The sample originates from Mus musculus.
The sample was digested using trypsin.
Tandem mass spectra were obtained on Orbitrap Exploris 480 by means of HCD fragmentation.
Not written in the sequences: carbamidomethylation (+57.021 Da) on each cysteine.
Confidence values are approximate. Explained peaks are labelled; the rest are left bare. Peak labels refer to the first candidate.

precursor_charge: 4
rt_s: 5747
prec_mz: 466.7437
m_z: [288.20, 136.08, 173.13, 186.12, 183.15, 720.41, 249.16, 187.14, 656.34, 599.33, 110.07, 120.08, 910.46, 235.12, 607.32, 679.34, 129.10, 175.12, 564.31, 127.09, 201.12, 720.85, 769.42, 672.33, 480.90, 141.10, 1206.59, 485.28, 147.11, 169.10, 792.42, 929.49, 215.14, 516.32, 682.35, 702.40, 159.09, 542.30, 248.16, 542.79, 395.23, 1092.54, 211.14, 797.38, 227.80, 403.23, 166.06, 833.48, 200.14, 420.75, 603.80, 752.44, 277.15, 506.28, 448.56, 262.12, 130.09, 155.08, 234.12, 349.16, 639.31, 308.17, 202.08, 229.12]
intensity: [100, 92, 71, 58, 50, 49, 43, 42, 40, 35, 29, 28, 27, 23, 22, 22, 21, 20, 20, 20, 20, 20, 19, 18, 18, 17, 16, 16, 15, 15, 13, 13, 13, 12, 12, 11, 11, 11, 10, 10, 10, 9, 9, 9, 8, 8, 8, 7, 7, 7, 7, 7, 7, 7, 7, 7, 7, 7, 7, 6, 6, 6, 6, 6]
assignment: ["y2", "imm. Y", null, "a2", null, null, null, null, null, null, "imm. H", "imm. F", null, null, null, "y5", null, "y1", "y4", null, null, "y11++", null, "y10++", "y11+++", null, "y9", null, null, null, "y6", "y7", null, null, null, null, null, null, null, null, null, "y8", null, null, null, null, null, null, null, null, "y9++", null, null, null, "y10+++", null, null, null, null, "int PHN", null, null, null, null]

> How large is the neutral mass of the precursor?
The expression (m/z − 1.00728) × 4 evaluates to 1862.946 Da.

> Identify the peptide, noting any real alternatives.
NVPLPHNYHIDFEIR
Assignment confidence: very high, 99%
Next best: -

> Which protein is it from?
FAST kinase domain-containing protein 2, mitochondrial (Fastkd2, Q922E6), residues 578 to 592; it is shared, with other genes numbering 1.

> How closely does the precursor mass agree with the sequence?
From the calculated m/z, 466.7430, an error of +1.6 ppm follows.